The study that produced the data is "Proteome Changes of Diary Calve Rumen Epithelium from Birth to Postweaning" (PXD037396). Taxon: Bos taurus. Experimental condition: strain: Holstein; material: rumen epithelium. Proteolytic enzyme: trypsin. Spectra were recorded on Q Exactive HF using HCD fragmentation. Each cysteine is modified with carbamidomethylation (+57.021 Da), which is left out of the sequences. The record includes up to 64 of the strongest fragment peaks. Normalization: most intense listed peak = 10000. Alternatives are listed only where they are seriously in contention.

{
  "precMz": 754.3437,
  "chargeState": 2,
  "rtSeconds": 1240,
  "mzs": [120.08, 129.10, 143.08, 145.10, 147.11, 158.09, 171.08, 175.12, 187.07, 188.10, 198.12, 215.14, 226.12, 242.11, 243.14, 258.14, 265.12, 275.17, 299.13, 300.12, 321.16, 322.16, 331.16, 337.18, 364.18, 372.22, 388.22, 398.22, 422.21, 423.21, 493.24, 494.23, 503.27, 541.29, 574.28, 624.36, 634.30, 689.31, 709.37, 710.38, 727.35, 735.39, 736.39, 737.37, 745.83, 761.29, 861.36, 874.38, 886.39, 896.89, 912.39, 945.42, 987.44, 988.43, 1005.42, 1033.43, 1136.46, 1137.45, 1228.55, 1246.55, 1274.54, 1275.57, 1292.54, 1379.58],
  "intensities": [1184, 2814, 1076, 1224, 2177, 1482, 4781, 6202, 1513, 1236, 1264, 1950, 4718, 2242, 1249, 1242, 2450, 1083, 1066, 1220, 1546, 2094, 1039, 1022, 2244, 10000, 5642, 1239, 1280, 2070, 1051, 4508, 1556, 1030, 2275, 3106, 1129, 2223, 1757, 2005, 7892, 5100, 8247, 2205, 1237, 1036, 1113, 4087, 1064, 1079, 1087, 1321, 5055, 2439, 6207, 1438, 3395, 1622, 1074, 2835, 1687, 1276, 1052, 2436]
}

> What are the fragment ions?
y1-H2O 129.10, y1 147.11, b2-H2O 198.12, y2-NH3 258.14, y2 275.17, b3 331.16, y3 372.22, y4 503.27, y5 634.30, p-NH3++ 745.83, b7 761.29, b8 874.38, b9 1005.42, b10 1136.46, y11-H2O 1274.54, y11 1292.54, y12 1379.58

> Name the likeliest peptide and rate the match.
KSDEDDALMMPQK - high, 99%